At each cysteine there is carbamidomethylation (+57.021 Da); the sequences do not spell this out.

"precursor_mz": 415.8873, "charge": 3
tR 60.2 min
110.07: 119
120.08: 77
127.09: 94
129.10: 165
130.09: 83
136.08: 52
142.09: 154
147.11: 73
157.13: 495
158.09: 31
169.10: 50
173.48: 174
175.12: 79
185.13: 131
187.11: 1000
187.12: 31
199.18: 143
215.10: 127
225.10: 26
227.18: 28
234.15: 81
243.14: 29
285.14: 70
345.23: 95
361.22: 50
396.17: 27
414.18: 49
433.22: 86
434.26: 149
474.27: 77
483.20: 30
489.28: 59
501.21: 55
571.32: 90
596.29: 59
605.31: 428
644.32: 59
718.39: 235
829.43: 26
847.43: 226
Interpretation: DVAIEFHSLSK (0.99)
Modified residues: none; Formula: C56H88N14O18; Calculated mass: 1244.6401 Da; Precursor error: -0.0 ppm; Intensity explained: 65%; Backbone bonds with an ion: 7 of 10; From protein: LL-diaminopimelate aminotransferase (dapL, Q72BI1); Position in protein: 232-242; Observed mass: 1244.640 Da
Assigned peaks:
147.11 y1
234.15 y2
434.26 y4
571.32 y5
718.39 y6
847.43 y7
215.10 b2
129.10 y1-H2O
130.09 y1-NH3
829.43 y7-H2O
187.11 a2
157.13 int(AI-CO)
185.13 int(AI)
225.10 int(HS)
243.14 int(IE)
285.14 int(FH)
396.17 int(EFH-H2O)
414.18 int(EFH)
501.21 int(EFHS)
110.07 immonium H
120.08 immonium F

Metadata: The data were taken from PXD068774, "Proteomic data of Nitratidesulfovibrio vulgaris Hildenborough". The sample comes from Nitratidesulfovibrio vulgaris str. Hildenborough. Cell pellets freeze-thaw lysed, deoxycholate, DTT/IAA, in-solution trypsin digestion, BSA spike, C18 ziptip desalting; nanoLC C18 120-min gradient, Orbitrap Fusion positive mode, CID MS2 in ion trap, label-free. Conditions of this sample: strain: Hildenborough DSM 644; material: whole cell pellet; treatment: no sulfamethoxazole; dose: 0 µM; medium: hydrogen, acetate, sulfate; time: day 31, late stationary phase; extract: tryptic digest of crude extract. The enzyme used for digestion was trypsin. Tandem mass spectra were obtained on Orbitrap Fusion by means of HCD fragmentation.